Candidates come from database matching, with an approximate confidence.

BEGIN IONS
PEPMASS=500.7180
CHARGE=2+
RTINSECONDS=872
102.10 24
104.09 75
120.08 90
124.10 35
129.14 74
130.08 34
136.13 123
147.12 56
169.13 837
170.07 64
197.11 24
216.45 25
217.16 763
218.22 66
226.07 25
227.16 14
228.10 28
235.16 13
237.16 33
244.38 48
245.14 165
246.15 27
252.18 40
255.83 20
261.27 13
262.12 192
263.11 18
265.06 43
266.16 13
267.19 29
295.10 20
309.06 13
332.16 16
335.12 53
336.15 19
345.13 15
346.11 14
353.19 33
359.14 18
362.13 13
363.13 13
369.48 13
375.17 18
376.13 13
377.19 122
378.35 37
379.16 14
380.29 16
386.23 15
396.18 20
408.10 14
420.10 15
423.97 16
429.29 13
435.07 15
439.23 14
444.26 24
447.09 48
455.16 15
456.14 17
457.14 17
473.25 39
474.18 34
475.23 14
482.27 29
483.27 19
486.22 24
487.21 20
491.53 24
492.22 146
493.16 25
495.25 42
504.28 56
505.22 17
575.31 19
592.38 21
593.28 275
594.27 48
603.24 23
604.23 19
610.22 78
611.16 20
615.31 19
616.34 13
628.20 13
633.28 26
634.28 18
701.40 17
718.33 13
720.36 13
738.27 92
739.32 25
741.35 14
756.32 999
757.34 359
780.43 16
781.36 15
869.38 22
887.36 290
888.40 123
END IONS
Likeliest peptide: LMYTDDDK - 0.99
Modified residues: none
Chemical formula: C42H65N9O17S
Theoretical neutral mass: 999.4219 Da
Precursor error: -0.5 ppm
Matched intensity: 59%
Measured neutral mass: 999.421 Da
Residues the ladder does not order: none
Annotated peaks: {"147.12": "y1", "262.12": "y2", "377.19": "y3", "492.22": "y4", "593.28": "y5", "756.32": "y6", "887.36": "y7", "444.26": "y7++", "245.14": "b2", "129.14": "y1-H2O", "738.27": "y6-H2O", "869.38": "y7-H2O", "217.16": "a2", "104.09": "immonium M", "136.13": "immonium Y", "378.35": "y3 13C", "493.16": "y4 13C", "594.27": "y5 13C", "757.34": "y6 13C", "888.40": "y7 13C"}

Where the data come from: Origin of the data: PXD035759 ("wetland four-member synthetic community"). Proteolysis was carried out with trypsin. The instrument was LTQ Orbitrap Elite, and the fragmentation method was HCD. Fragments were measured at unit resolution, so match them within 0.5 m/z.